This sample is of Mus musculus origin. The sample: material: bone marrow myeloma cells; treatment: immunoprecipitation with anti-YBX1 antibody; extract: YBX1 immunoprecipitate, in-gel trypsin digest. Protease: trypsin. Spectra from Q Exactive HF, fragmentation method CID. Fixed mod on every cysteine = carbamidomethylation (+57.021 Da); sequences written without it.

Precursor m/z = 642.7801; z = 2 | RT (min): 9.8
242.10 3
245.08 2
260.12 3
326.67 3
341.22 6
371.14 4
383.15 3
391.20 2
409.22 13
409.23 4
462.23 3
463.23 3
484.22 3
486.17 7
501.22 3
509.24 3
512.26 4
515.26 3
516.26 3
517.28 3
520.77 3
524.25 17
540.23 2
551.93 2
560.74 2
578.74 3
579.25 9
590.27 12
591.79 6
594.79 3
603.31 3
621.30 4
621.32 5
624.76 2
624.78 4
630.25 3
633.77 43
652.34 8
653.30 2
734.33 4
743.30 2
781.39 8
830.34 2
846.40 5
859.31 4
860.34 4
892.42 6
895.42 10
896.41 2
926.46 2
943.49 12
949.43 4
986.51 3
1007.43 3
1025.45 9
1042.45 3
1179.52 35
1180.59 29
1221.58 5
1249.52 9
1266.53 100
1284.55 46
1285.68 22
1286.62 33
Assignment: QMEDEKN[Deamidated]SFR (confidence 99%)
Monoisotopic mass: 1283.5452 Da; Matched intensity: 31%; Bonds covered: 7 of 9; Source protein: Myosin-9 (Myh9, Q8VDD5); Position in protein: 1333-1342; Taxon: Mus musculus
Ions assigned:
242.10 3 b2-H2O
245.08 2 ?
260.12 3 ?
326.67 3 y5^2
341.22 6 ?
371.14 4 b3-H2O
383.15 3 ?
391.20 2 y6^2
409.22 13 y3
409.23 4 ?
462.23 3 ?
463.23 3 ?
484.22 3 ?
486.17 7 b4-H2O
501.22 3 ?
509.24 3 ?
512.26 4 ?
515.26 3 ?
516.26 3 ?
517.28 3 ?
520.77 3 ?
524.25 17 y4
540.23 2 ?
551.93 2 ?
560.74 2 ?
578.74 3 y9^2
579.25 9 ?
590.27 12 ?
591.79 6 ?
594.79 3 ?
603.31 3 ?
621.30 4 ?
621.32 5 ?
624.76 2 ?
624.78 4 ?
630.25 3 ?
633.77 43 p-H2O^2
652.34 8 y5
653.30 2 ?
734.33 4 ?
743.30 2 b6-H2O
781.39 8 y6
830.34 2 ?
846.40 5 ?
859.31 4 b7-NH3
860.34 4 ?
892.42 6 ?
895.42 10 ?
896.41 2 y7
926.46 2 ?
943.49 12 ?
949.43 4 ?
986.51 3 ?
1007.43 3 y8-H2O
1025.45 9 y8
1042.45 3 ?
1179.52 35 ?
1180.59 29 ?
1221.58 5 ?
1249.52 9 ?
1266.53 100 ?
1284.55 46 p
1285.68 22 ?
1286.62 33 ?